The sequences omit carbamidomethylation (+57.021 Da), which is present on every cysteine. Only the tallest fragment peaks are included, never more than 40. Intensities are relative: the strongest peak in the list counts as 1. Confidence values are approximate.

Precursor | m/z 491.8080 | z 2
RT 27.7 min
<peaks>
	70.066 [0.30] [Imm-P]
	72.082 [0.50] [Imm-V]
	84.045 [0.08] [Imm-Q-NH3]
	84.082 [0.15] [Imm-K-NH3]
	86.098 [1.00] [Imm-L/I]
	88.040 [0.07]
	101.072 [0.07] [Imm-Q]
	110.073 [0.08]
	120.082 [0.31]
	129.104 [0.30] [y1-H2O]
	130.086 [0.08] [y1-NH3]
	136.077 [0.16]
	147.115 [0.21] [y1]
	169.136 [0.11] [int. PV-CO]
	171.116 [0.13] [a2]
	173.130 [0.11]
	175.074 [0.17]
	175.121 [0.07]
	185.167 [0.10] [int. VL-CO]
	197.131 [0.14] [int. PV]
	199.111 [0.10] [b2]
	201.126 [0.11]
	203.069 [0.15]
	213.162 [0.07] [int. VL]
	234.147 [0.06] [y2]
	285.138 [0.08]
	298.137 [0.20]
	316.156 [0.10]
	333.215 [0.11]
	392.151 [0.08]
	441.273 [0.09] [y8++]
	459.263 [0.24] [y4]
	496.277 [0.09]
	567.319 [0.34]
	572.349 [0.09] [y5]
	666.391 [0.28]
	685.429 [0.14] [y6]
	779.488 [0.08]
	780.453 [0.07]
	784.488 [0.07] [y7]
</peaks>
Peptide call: TPVLLPQSK, probability 99%
PTMs: none
Share of listed intensity explained: 60%
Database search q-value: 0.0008
Taxon: Homo sapiens
Observed mass: 981.601 Da
Stretches of unproven order: P6-Q7

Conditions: Sample origin: Homo sapiens. Sample conditions: strain: HK-2; material: cells; treatment: sodium oxalate. The digestion used trypsin. Spectra were acquired by HCD fragmentation; the instrument was Q Exactive.